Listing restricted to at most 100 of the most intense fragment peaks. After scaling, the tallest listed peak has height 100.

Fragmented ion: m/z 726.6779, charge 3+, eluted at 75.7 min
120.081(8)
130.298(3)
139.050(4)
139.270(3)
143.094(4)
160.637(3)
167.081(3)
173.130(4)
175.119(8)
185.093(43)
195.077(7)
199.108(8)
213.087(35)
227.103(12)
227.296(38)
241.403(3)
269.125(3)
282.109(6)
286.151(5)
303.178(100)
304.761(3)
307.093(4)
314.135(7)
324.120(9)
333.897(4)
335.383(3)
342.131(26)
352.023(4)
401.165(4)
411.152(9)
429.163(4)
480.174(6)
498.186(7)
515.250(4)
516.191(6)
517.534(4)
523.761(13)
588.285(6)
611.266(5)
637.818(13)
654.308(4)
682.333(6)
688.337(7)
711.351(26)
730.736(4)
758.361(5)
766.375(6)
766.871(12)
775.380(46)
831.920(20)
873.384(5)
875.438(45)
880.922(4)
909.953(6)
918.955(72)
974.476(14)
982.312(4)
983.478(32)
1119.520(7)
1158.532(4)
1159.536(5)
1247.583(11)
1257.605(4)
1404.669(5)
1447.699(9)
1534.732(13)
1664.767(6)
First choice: DPESSIQFVENRPFNDQR (99%)
PTMs: none; Formula: C93H140N28O33; Mass error: -0.9 ppm; Share of listed intensity explained: 79%; Order taken from the database: N11-N15
Interpreted peaks: 120.081 [F immonium], 175.119 [y1], 185.093 [a2], 195.077 [b2-H2O], 199.108 [int(PE-CO)], 213.087 [b2], 227.103 [int(PE)], 286.151 [y2-NH3], 303.178 [y2], 314.135 [a3], 324.120 [b3-H2O], 342.131 [b3], 401.165 [a4], 411.152 [b4-H2O], 429.163 [b4], 498.186 [b5-H2O], 515.250 [y8-NH3^2], 516.191 [b5], 523.761 [y8^2], 588.285 [y9^2], 611.266 [b6-H2O], 637.818 [y10^2], 688.337 [y17^3], 711.351 [y11^2], 758.361 [y6-H2O], 766.375 [y12-H2O^2], 766.871 [y12-NH3^2], 775.380 [y12^2], 831.920 [y13^2], 875.438 [y14^2], 880.922 [b15^2], 909.953 [y15-H2O^2], 918.955 [y15^2], 974.476 [y16-H2O^2], 983.478 [y16^2], 1158.532 [y9-NH3], 1159.536 [y9-NH3 iso1], 1257.605 [y10-NH3], 1404.669 [y11-NH3]

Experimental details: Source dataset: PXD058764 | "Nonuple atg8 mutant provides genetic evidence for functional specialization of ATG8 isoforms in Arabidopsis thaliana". The biological material was derived from Arabidopsis thaliana. The sample: strain: Col-0; material: seedlings, 7-day-old; extract: streptavidin pull-down of biotinylated proteins, on-bead trypsin digest. Protease for the digest: trypsin. Fragmentation was carried out by HCD, with Orbitrap Exploris 480 as the instrument.